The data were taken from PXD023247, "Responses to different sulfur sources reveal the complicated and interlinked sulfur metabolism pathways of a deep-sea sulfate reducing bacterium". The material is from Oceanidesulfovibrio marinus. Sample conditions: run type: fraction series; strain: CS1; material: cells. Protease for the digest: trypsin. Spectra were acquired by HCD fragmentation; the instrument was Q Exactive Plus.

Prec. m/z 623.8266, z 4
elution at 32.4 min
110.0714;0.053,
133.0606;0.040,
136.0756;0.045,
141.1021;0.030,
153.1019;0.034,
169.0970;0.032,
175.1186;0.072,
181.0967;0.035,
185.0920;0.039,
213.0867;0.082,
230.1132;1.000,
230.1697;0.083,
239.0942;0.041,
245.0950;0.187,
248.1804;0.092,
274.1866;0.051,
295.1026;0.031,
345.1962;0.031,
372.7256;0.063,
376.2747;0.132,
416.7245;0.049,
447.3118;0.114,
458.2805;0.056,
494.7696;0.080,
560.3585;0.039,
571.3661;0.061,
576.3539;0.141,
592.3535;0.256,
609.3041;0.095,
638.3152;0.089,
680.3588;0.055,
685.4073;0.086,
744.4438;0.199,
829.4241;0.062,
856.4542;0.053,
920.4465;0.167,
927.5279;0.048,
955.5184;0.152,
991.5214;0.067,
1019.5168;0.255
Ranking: {"[+229.1629]-EVLNM[+15.9949]GDNVSVTPM[+15.9949]PAEAK[+229.1629]": 0.90}
Modified residues: a TMT 6/10/11-plex tag on the N-terminus, oxidation on M5, oxidation on M14 and a TMT 6/10/11-plex tag on K19; Formula: C100[13C]8H180N24[15N]2O36S2; Calculated monoisotopic mass: 2491.2704 Da; Error: +2.8 ppm; Explained intensity: 24%; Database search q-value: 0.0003; Source protein: Uncharacterized protein (DQK91_02315, A0A6P1ZLU3); Protein positions: 71-89; Precursor neutral mass: 2491.277 Da; Residues the ladder does not order: E1-V2, M5-T12, P13-M14, P15-A16
Ions assigned:
230.1697  whole tag
372.7256  y5++
376.2747  y1+
447.3118  y2+
458.2805  b2+
494.7696  y7++
571.3661  b3+
576.3539  y3+
685.4073  b4+
744.4438  y5+